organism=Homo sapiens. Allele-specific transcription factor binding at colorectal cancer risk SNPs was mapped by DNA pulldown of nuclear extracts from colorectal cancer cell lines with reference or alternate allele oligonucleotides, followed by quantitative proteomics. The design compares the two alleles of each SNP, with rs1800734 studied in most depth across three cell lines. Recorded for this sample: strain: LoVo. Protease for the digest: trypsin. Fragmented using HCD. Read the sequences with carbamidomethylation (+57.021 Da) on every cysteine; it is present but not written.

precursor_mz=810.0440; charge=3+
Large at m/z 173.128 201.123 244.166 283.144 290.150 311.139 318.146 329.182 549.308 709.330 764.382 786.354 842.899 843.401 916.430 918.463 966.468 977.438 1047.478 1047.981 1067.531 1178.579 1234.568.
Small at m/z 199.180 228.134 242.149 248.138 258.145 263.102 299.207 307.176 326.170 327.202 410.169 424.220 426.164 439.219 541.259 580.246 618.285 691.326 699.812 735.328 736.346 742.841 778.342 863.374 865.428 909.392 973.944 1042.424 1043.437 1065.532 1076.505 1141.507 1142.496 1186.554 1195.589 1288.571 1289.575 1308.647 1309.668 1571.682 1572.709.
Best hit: [Carbamyl]-KYFDFLSSYSAVNQGHCHPK, probability 98%
Modifications: carbamylation on the N-terminus | Molecular formula: C109H154N30O32S | Backbone bonds with an ion: 13 of 19 | Protein match: Ornithine aminotransferase, mitochondrial (OAT, P04181) | Taxon: Homo sapiens | Observed mass: 2427.110 Da | Order not shown by the fragments: K1-Y2, S8-Y9, S10-A11, N13-Q14, G15-H16, C17-H18
What each peak is:
* 244.17 = y2
* 258.15 = SAV internal
* 307.18 = a2
* 318.15 = b2-17
* 410.17 = FDF internal
* 426.16 = YFD internal
* 541.26 = y4
* 580.25 = b4-17
* 735.33 = y6
* 742.84 = y13^2
* 786.35 = y14^2
* 842.90 = y15^2
* 843.40 = y15^2 M+1
* 916.43 = y16^2
* 973.94 = y17^2
* 977.44 = y8
* 1047.48 = y18^2
* 1047.98 = y18^2 M+1
* 1076.51 = y9
* 1141.51 = b19^2
* 1234.57 = y11